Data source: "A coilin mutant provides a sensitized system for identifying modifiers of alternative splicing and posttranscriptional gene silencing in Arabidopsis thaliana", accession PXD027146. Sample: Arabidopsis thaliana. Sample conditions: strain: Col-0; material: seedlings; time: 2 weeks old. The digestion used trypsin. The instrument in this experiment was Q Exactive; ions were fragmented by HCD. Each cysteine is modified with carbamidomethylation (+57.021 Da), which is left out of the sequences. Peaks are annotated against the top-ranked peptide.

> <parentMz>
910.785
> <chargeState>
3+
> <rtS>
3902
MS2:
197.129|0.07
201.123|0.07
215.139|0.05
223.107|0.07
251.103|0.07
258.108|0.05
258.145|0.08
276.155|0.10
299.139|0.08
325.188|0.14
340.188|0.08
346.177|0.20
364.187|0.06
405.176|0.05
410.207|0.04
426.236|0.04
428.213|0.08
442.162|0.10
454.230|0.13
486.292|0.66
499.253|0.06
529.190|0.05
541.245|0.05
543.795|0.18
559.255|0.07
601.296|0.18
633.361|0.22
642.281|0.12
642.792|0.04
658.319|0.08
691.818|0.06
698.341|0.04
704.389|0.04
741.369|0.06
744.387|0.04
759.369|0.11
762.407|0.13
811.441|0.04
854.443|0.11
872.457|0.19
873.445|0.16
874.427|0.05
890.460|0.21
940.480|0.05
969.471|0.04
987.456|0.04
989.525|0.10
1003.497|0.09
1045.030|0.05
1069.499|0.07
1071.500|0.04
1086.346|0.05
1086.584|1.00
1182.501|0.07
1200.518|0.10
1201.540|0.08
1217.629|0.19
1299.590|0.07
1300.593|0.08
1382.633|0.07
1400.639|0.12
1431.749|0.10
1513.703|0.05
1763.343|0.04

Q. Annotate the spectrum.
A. y2 at 276.155 | y4 at 486.292 | y5 at 633.361 | y6 at 762.407 | y7 at 890.460 | y8 at 989.525 | y9 at 1086.584 | y9++ at 543.795 | y10 at 1217.629 | y12 at 1431.749 | y18++ at 1045.030 | b2 at 201.123 | b3 at 364.187 | b5 at 642.281 | b9 at 1069.499 | b10 at 1200.518 | b11 at 1299.590 | b12 at 1400.639 | b13 at 1513.703 | y2-H2O at 258.145 | y6-H2O at 744.387 | y7-H2O at 872.457 | y7-NH3 at 873.445 | b3-H2O at 346.177 | b10-H2O at 1182.501 | b12-H2O at 1382.633 | b12-H2O++ at 691.818 | internal PV at 197.129 | internal TL at 215.139 | internal SY-CO at 223.107 | internal SY at 251.103 | internal QE at 258.108 | internal PVQ at 325.188 | internal PIE at 340.188 | internal QEF at 405.176 | internal PDSK at 428.213 | internal YYD at 442.162 | internal PVQE at 454.230 | internal SYYD at 529.190 | internal PDSKM at 559.255 | internal PVQEF at 601.296 | internal PDSKMV at 658.319 | b11 M+1 at 1300.593

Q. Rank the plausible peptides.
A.
1. ISYYDPDSKMVTLMPVQEFPIEK, 0.99

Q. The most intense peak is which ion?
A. The signal at m/z 1086.584 is annotated y9: the last 9 residues (PVQEFPIEK), charge 1+.

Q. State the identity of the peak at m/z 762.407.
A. Peak at m/z 762.407, assigned y6: the last 6 residues (EFPIEK), charge 1+.

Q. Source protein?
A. Coilin (COIL, Q8RWK8), residues 449 to 471.

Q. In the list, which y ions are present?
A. y2, y4, y5, y6, y7, y8, y9, y10, y12 and y18.